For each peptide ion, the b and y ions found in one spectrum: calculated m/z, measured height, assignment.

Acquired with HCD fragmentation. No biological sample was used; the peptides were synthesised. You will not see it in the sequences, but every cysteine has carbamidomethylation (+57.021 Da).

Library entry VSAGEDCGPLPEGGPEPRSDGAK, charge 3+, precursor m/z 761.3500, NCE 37
BEGIN PEAKS
1563.7761/6% "y16"
1506.7546/6% "y15"
1296.6179/93% "y13"
1199.5651/18% "y12"
1070.5225/39% "y11"
1013.5010/13% "y10"
956.4796/17% "y9"
862.4070/9% "y17++"
782.3917/10% "y16++"
753.8810/6% "y15++"
730.3842/42% "y7"
705.3546/8% "y14++"
648.8126/100% "y13++"
600.2862/12% "y12++"
535.7649/22% "y11++"
477.2303/6% "y5"
365.6957/5% "y7++"
315.1663/4% "b4"
275.1714/28% "y3"
187.1077/15% "b2"
147.1128/14% "y1"
END PEAKS

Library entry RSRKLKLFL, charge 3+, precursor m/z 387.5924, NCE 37
BEGIN PEAKS
882.5996/2% "b7"
769.5155/10% "b6"
641.4205/21% "b5"
515.3376/10% "b8++"
441.8034/32% "b7++"
400.2415/14% "b3"
385.2614/100% "b6++"
321.2139/20% "b5++"
279.1703/14% "y2"
264.6719/14% "b4++"
244.1404/7% "b2"
200.6244/9% "b3++"
132.1019/78% "y1"
END PEAKS

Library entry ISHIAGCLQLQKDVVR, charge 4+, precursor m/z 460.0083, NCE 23
BEGIN PEAKS
852.4396/1% "b8"
750.4218/5% "y13++"
744.4363/1% "y6"
739.3556/9% "b7"
732.8850/2% "b13++"
693.8798/8% "y12++"
675.3715/2% "b12++"
658.3612/21% "y11++"
629.8505/9% "y10++"
616.3777/4% "y5"
611.3240/2% "b11++"
579.3250/5% "b6"
575.3139/100% "y15+++"
549.8351/35% "y9++"
546.3032/5% "y14+++"
522.3035/3% "b5"
493.2931/26% "y8++"
490.7527/4% "b9++"
488.9258/2% "b13+++"
488.2827/4% "y4"
462.9222/2% "y12+++"
439.2432/4% "y11+++"
429.2638/17% "y7++"
426.7234/5% "b8++"
420.2361/5% "y10+++"
373.2558/1% "y3"
372.7218/3% "y6++"
370.1814/7% "b7++"
366.8925/4% "y9+++"
338.1823/9% "b3"
329.1978/1% "y8+++"
308.6925/3% "y5++"
290.1661/2% "b6++"
274.1874/2% "y2"
261.6554/3% "b5++"
201.1234/2% "b2"
175.1190/1% "y1"
END PEAKS

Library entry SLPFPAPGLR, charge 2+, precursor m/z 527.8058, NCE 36
BEGIN PEAKS
854.4883/22% "y8"
757.4355/8% "y7"
610.3671/100% "y6"
513.3143/5% "y5"
445.2445/1% "b4"
442.2773/16% "y4"
427.7478/1% "y8++"
379.2214/3% "y7++"
345.2245/1% "y3"
305.6872/12% "y6++"
298.1761/2% "b3"
257.1608/1% "y5++"
201.1234/4% "b2"
175.1190/3% "y1"
END PEAKS

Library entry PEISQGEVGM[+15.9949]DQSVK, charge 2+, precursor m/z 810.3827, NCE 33
BEGIN PEAKS
1393.6627/9% "y13"
1280.5787/17% "y12"
1193.5466/4% "y11"
1065.4882/20% "y10"
1008.4666/5% "y9"
879.4241/12% "y8"
840.4098/5% "b8"
780.3557/21% "y7"
741.3414/7% "b7"
723.3342/4% "y6"
612.2988/4% "b6"
576.2988/7% "y5"
555.2773/6% "b5"
461.2718/15% "y4"
427.2187/9% "b4"
340.1867/26% "b3"
333.2133/5% "y3"
246.1812/2% "y2"
227.1026/100% "b2"
147.1128/10% "y1"
END PEAKS